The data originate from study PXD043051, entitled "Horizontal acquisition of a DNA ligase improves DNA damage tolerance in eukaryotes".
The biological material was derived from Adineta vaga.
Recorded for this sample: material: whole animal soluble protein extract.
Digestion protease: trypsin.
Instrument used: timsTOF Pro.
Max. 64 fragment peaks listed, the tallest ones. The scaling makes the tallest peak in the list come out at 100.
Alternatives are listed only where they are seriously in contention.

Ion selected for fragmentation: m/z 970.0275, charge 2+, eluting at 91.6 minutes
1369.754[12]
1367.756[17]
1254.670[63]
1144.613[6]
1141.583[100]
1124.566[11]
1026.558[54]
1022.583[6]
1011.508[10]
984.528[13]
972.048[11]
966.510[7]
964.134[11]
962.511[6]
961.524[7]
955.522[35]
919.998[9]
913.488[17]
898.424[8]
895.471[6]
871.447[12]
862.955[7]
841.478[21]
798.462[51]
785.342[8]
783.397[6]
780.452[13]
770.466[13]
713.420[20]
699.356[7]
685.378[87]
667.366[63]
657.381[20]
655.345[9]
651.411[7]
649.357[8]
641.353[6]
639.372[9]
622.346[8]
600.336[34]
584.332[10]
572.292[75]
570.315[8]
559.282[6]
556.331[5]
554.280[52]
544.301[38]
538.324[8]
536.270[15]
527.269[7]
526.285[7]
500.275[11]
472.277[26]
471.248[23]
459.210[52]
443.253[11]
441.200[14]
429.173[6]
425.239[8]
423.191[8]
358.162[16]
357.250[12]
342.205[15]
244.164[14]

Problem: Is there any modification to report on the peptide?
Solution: No, there is none to report.

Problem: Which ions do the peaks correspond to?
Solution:
| m/z | ion |
|---|---|
| 244.16 | y2 +PK |
| 357.25 | y3 +L |
| 472.28 | y4 +D |
| 600.34 | y5 +Q |
| 713.42 | y6 +L |
| 841.48 | y7 +Q |
| 955.52 | y8 +N |
| 1026.56 | y9 +A |
| 1141.58 | y10 +D |
| 1254.67 | y11 +L |
| 1367.76 | y12 +L |
| 862.96 | y15(2+) +EDL |
| 459.21 | b4 |
| 572.29 | b5 +L |
| 685.38 | b6 +L |
| 798.46 | b7 +L |
| 913.49 | b8 +D |
| 984.53 | b9 +A |
| 1124.57 | y10-NH3 |
| 441.20 | b4-H2O |
| 554.28 | b5-H2O |
| 667.37 | b6-H2O |
| 780.45 | b7-H2O |
| 895.47 | b8-H2O |
| 966.51 | b9-H2O |
| 544.30 | a5 |
| 657.38 | a6 |
| 770.47 | a7 |
| 342.21 | int(DLL) |
| 358.16 | int(LED) |
| 429.17 | int(DANQ) |
| 471.25 | int(LEDL) |

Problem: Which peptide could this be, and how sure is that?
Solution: TLEDLLLDANQLQDLPK
Confidence: 0.99

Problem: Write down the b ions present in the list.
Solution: b4, b5, b6, b7, b8 and b9.

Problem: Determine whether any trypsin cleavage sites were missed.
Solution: Missed cleavages: none.

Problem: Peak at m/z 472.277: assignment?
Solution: The peak at m/z 472.277 is y4: the last 4 residues (DLPK), charge 1+.

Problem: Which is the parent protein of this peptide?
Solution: PDZ domain-containing protein (EDS130_LOCUS14904, A0A814GVU4, Adineta ricciae), residues 37 to 53 (shared; other genes: 17).